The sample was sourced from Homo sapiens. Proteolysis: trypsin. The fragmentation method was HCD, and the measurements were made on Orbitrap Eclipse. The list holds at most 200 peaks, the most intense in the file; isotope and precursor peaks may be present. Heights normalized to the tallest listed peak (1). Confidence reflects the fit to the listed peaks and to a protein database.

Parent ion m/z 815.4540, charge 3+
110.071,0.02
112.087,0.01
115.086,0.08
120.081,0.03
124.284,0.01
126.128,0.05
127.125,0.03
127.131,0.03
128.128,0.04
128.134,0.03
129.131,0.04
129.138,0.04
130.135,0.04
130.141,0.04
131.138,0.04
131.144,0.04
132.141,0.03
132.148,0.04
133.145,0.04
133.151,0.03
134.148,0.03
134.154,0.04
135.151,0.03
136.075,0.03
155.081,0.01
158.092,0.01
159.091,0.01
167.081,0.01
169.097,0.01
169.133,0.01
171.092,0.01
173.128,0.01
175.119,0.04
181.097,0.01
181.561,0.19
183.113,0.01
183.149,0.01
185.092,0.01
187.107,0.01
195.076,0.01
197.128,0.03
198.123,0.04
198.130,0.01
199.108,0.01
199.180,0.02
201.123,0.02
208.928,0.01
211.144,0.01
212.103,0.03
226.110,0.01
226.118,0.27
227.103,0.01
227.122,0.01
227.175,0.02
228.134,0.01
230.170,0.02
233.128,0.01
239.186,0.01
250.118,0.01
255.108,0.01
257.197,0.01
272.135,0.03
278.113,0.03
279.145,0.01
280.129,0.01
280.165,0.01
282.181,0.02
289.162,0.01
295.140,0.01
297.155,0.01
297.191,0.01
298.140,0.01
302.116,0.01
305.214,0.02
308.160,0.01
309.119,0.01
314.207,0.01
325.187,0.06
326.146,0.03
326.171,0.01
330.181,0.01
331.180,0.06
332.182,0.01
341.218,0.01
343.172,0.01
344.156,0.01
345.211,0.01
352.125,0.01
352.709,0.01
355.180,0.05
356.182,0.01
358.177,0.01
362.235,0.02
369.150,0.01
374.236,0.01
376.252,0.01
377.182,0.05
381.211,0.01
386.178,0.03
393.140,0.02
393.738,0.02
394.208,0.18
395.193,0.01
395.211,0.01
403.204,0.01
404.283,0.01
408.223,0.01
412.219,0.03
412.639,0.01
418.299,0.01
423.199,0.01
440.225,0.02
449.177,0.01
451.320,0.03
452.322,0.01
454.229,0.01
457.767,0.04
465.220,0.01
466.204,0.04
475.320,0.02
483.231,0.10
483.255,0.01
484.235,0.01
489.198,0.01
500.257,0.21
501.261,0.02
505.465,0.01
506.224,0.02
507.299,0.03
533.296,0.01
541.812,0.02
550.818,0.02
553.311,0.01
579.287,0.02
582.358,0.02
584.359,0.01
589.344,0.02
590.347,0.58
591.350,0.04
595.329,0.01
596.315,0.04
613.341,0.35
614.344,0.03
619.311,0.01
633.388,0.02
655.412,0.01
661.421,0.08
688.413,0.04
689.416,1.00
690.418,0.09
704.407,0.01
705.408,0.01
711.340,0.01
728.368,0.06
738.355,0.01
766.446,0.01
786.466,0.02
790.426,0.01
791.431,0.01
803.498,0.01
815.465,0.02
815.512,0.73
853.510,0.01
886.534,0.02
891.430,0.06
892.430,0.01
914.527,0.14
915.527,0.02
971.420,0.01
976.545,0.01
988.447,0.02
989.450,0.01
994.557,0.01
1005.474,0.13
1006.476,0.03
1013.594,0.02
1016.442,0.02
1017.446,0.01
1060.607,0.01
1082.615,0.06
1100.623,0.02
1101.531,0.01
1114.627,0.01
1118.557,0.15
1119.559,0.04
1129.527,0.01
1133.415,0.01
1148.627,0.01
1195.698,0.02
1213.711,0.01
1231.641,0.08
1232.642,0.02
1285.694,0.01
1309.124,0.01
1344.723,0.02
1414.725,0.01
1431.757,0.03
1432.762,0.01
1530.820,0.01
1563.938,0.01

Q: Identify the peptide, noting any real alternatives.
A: (tmtpro)-GLDVPQVSLIINYDLPNNR, probability 99%

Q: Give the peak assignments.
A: 112.087 is imm(R-NH3); 126.128 is tag reporter; 127.125 is tag reporter; 127.131 is tag reporter; 128.128 is tag reporter; 128.134 is tag reporter; 129.131 is tag reporter; 129.138 is tag reporter; 130.135 is tag reporter; 130.141 is tag reporter; 131.138 is tag reporter; 131.144 is tag reporter; 132.141 is tag reporter; 132.148 is tag reporter; 133.145 is tag reporter; 133.151 is tag reporter; 134.148 is tag reporter; 134.154 is tag reporter; 135.151 is tag reporter; 136.075 is imm(Y); 158.092 is y1-NH3; 169.097 is int VS-H2O; 169.133 is int VP-CO; 173.128 is int SL-CO; 175.119 is y1; 183.113 is int SL-H2O; 183.149 is int LP-CO; 187.107 is int VS; 197.128 is int VP; 198.123 is int PQ-CO; 198.130 is int VP isotope; 199.180 is int LI-CO; 201.123 is int SL; 211.144 is int LP; 212.103 is int PN; 226.118 is int PQ; 227.122 is int PQ isotope; 227.175 is int LI; 228.134 is int QV; 250.118 is int NY-CO; 272.135 is y2-NH3; 278.113 is int NY; 289.162 is y2; 305.214 is whole tag; 314.207 is int SLI; 325.187 is int VPQ; 326.146 is int PNN; 326.171 is int DLP; 341.218 is int IIN; 362.235 is b1; 386.178 is y3-NH3; 393.140 is int NYD; 403.204 is y3; 412.219 is int PQVS; 475.320 is b2; 483.231 is y4-NH3; 484.235 is y4-NH3 isotope; 500.257 is y4; 501.261 is y4 isotope; 506.224 is int INYD; 590.347 is b3; 591.350 is b3 isotope; 596.315 is y5-NH3; 613.341 is y5; 614.344 is y5 isotope; 661.421 is a4; 689.416 is b4; 690.418 is b4 isotope; 711.340 is y6-NH3; 728.368 is y6; 786.466 is b5; 886.534 is a6; 891.430 is y7; 892.430 is y7 isotope; 914.527 is b6; 915.527 is b6 isotope; 988.447 is y8-NH3; 989.450 is y8-NH3 isotope; 1005.474 is y8; 1006.476 is y8 isotope; 1013.594 is b7; 1082.615 is b8-H2O; 1100.623 is b8; 1101.531 is y9-NH3; 1118.557 is y9; 1119.559 is y9 isotope; 1195.698 is b9-H2O; 1213.711 is b9; 1231.641 is y10; 1232.642 is y10 isotope; 1344.723 is y11; 1414.725 is y12-NH3; 1431.757 is y12; 1432.762 is y12 isotope; 1530.820 is y13

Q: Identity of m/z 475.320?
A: m/z 475.320 is assigned as b2, that is, the first 2 residues (GL), charge 1+.

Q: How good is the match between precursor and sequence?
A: Expected m/z 815.4538; deviation +0.2 ppm.